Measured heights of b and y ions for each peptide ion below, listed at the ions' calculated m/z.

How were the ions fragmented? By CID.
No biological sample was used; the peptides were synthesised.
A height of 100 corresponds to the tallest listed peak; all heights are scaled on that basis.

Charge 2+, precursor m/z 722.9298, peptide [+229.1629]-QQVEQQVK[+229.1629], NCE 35
- 358.229   11 b1
- 376.276   32 y1
- 475.344   11 y2
- 486.287   17 b2
- 544.319   1 y7^2
- 585.356   21 b3
- 603.403   17 y3
- 714.398   100 b4
- 731.461   13 y4
- 842.457   19 b5
- 860.504   27 y5
- 959.572   19 y6
- 970.516   20 b6
- 1069.584   29 b7
- 1087.631   22 y7

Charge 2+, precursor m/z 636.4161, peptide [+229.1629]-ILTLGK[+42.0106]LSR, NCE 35
- 262.151   4 y2
- 343.254   100 b1
- 358.227   9 y6^2
- 375.235   7 y3
- 449.302   9 b6^2
- 456.338   65 b2
- 465.293   1 y8^2
- 505.844   3 b7^2
- 545.341   8 y4
- 549.360   13 b8^2
- 557.386   47 b3
- 602.362   38 y5
- 670.470   19 b4
- 715.446   26 y6
- 727.492   9 b5
- 816.494   55 y7
- 897.597   26 b6
- 929.578   73 y8
- 1010.681   11 b7
- 1097.713   8 b8

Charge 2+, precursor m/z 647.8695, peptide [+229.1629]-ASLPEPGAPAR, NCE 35
- 301.207   8 b1
- 343.209   3 y3
- 388.239   16 b2
- 414.246   1 y4
- 471.267   2 y5
- 501.323   29 b3
- 568.320   100 y6
- 598.376   1 b4
- 727.419   79 b5
- 794.416   41 y8
- 881.493   3 b7
- 907.500   5 y9
- 952.530   14 b8
- 994.532   15 y10
- 1120.620   4 b10

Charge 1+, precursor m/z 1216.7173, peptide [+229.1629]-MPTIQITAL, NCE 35
- 361.211   8 b1
- 458.263   1 b2
- 559.311   12 b3
- 672.395   34 b4
- 800.454   100 b5
- 856.514   18 y8
- 913.538   87 b6
- 1014.586   71 b7
- 1085.623   73 b8

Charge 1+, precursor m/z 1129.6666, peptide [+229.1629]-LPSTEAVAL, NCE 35
- 343.254   8 b1
- 527.339   3 b3
- 628.387   8 b4
- 757.429   40 b5
- 787.420   22 y8
- 828.466   72 b6
- 927.535   100 b7
- 998.572   82 b8

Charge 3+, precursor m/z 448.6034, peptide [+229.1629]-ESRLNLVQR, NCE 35
- 175.119   17 y1
- 301.677   13 b3^2
- 303.178   13 y2
- 358.219   4 b4^2
- 359.213   30 b1
- 371.732   1 y6^2
- 402.246   21 y3
- 415.240   12 b5^2
- 471.782   29 b6^2
- 493.299   92 y8^2
- 515.330   15 y4
- 521.316   51 b7^2
- 585.346   100 b8^2
- 629.373   11 y5
- 742.457   8 y6
- 942.557   1 b6
- 1041.625   2 b7

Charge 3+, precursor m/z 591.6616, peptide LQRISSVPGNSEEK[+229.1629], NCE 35
- 361.200   2 y4^2
- 376.276   13 y1
- 392.737   2 b7^2
- 398.251   1 b3
- 418.222   2 y5^2
- 441.264   2 b8^2
- 469.775   2 b9^2
- 495.259   100 y7^2
- 505.318   24 y2
- 511.335   2 b4
- 526.796   4 b10^2
- 544.793   4 y8^2
- 570.312   12 b11^2
- 598.367   2 b5
- 631.825   2 y10^2
- 634.361   19 y3
- 685.399   4 b6
- 688.367   2 y11^2
- 699.355   8 b13^2
- 721.393   7 y4
- 766.418   3 y12^2
- 784.468   78 b7
- 892.457   2 y6
- 938.542   2 b9
- 989.510   4 y7
- 1052.585   2 b10

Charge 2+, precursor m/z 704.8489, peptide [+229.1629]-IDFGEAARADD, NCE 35
- 343.254   14 b1
- 458.281   100 b2
- 476.210   2 y4
- 533.725   2 y10^2
- 545.298   13 b8^2
- 547.247   3 y5
- 580.817   4 b9^2
- 605.350   7 b3
- 618.284   19 y6
- 638.330   76 b10^2
- 662.371   7 b4
- 747.327   2 y7
- 791.414   21 b5
- 804.348   6 y8
- 862.451   10 b6
- 933.488   13 b7
- 951.417   98 y9
- 1066.444   18 y10

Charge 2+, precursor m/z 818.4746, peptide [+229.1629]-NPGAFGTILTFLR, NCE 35
- 288.203   2 y2
- 344.213   39 b1
- 435.271   2 y3
- 441.266   2 b2
- 498.287   7 b3
- 536.319   3 y4
- 569.324   13 b4
- 646.872   3 y12^2
- 649.403   5 y5
- 716.393   9 b5
- 762.487   9 y6
- 773.414   4 b6
- 863.535   3 y7
- 874.462   9 b7
- 920.556   16 y8
- 987.546   9 b8
- 1067.625   16 y9
- 1100.630   8 b9
- 1138.662   9 y10
- 1195.683   6 y11
- 1201.678   5 b10
- 1292.736   100 y12
- 1348.746   1 b11
- 1461.830   6 b12

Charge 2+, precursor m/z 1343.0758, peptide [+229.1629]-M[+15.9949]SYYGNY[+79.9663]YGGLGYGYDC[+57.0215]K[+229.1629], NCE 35
- 376.276   3 y1
- 377.206   1 b1
- 464.238   3 b2
- 536.306   61 y2
- 627.301   9 b3
- 631.308   1 y9^2
- 651.333   10 y3
- 741.350   2 y11^2
- 790.364   13 b4
- 814.397   12 y4
- 847.386   4 b5
- 862.865   3 y12^2
- 871.418   31 y5
- 919.887   2 y13^2
- 948.397   2 y14^2
- 961.429   16 b6
- 1029.929   4 y15^2
- 1034.481   27 y6
- 1091.503   55 y7
- 1154.977   6 y17^2
- 1204.587   23 y8
- 1261.608   100 y9
- 1318.630   26 y10
- 1367.522   13 b8
- 1424.543   6 b9
- 1481.693   20 y11
- 1594.649   16 b11
- 1651.670   5 b12
- 1724.723   10 y12
- 1814.733   10 b13
- 1838.766   3 y13
- 1871.755   7 b14
- 1895.787   25 y14